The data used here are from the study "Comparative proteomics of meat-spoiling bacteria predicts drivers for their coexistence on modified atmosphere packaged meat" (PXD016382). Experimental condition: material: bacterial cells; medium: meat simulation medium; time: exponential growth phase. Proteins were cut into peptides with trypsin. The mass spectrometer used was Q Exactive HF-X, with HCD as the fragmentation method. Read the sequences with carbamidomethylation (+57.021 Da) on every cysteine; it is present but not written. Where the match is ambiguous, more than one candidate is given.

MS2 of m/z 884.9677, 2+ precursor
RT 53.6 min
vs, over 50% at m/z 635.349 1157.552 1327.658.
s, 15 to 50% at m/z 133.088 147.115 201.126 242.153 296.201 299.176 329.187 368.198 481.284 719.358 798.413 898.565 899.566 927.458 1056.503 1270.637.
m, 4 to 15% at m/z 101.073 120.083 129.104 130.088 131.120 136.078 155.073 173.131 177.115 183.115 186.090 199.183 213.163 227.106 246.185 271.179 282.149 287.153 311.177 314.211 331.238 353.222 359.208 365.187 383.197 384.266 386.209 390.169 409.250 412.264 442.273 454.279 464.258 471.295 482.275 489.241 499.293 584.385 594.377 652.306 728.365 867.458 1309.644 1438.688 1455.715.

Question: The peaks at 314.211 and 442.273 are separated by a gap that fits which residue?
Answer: The gap amounts to 128.062; the matching residue is glutamine (Q) at residue mass 128.059.

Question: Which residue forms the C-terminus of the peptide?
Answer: Lysine, written K.

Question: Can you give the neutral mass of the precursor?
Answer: By the relation M = (m/z − 1.00728) × 2, M is 1767.921 Da.

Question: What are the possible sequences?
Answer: LSIQGITEEYPEYVK
ID confidence: secure

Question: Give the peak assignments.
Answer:
y1: 147.115
y2: 246.185
y3: 409.250
y5: 635.349
y6: 798.413
y7: 927.458
y8: 1056.503
y9: 1157.552
y10: 1270.637
y11: 1327.658
y12: 1455.715
y12++: 728.365
b2: 201.126
b3: 314.211
b4: 442.273
b5: 499.293
y1-H2O: 129.104
y1-NH3: 130.088
y11-H2O: 1309.644
y12-NH3: 1438.688
y12-H2O++: 719.358
b2-H2O: 183.115
b3-H2O: 296.201
b5-H2O: 481.284
a2: 173.131
a5: 471.295
internal QG: 186.090
internal PE: 227.106
internal IQ: 242.153
internal IQG: 299.176
internal SIQ-H2O: 311.177
internal SIQ: 329.187
internal SIQG: 386.209
internal EYP: 390.169
internal IQGI: 412.264
internal PEYV: 489.241
immonium Q: 101.073
immonium Y: 136.078